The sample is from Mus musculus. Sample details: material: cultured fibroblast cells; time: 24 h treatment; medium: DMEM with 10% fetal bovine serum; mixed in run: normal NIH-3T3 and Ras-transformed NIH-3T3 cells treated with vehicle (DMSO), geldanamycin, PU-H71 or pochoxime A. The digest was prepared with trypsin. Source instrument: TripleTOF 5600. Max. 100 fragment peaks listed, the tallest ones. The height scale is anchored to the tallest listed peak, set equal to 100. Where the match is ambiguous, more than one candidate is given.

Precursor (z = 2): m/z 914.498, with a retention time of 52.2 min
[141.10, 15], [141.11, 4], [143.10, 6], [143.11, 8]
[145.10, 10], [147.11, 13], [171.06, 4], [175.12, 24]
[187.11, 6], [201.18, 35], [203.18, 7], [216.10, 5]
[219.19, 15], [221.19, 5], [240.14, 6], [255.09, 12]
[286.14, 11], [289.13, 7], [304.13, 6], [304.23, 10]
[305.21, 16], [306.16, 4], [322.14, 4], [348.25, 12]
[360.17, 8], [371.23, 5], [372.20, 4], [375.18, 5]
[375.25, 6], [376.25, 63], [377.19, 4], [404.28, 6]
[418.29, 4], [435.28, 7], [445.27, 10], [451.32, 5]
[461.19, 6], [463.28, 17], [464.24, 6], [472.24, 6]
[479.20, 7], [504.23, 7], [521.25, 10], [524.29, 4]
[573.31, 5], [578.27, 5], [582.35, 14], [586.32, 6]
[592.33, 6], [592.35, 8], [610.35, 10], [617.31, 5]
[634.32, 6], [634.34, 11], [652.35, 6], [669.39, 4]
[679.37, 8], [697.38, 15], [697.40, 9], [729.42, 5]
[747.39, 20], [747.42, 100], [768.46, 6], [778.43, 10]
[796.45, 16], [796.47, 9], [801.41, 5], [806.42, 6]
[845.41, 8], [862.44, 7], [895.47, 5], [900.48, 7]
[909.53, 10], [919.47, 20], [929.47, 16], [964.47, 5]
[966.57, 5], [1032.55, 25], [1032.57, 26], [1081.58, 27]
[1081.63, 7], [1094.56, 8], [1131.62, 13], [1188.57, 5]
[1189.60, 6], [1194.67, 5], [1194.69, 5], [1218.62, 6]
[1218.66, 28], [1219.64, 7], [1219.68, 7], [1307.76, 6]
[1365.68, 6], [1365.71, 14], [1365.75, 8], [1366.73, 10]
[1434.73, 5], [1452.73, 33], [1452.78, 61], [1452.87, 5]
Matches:
1. [iTRAQ8plex]-ASFSVLGDILGSAMR	99%
PTMs: an iTRAQ 8-plex tag on the N-terminus; Share of listed intensity explained: 54%; Bonds covered: 13 of 14; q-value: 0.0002; Source protein: Alpha-2-macroglobulin (A2M, Q7SIH1); Precursor neutral mass: 1826.981 Da; Order not fixed by the main ion series: G11-S12
Fragment annotation: {"747.42": "y7+", "376.25": "b1+", "1452.73": "y14+", "1218.66": "y12+", "1081.58": "b8+", "1032.55": "y10+", "175.12": "y1+", "919.47": "y9+", "463.28": "b2+", "305.21": "tag ion", "796.45": "b5+", "697.38": "b4+", "582.35": "a3+", "1365.71": "y13+", "1131.62": "y11+", "348.25": "a1+", "634.34": "y6+", "445.27": "b2-H2O+", "778.43": "b5-H2O+", "521.25": "y5+", "610.35": "b3+", "909.53": "b6+", "845.41": "y8-NH3+", "592.35": "b3-H2O+", "679.37": "b4-H2O+", "360.17": "y3-NH3+", "435.28": "a2+", "862.44": "y8+", "289.13": "y2-NH3+", "504.23": "y5-NH3+", "1307.76": "b10+", "768.46": "a5+", "187.11": "internal SV", "617.31": "y6-NH3+", "216.10": "internal GSA", "1194.67": "b9+", "1434.73": "y14-H2O+", "966.57": "b7+", "306.16": "y2+", "377.19": "y3+"}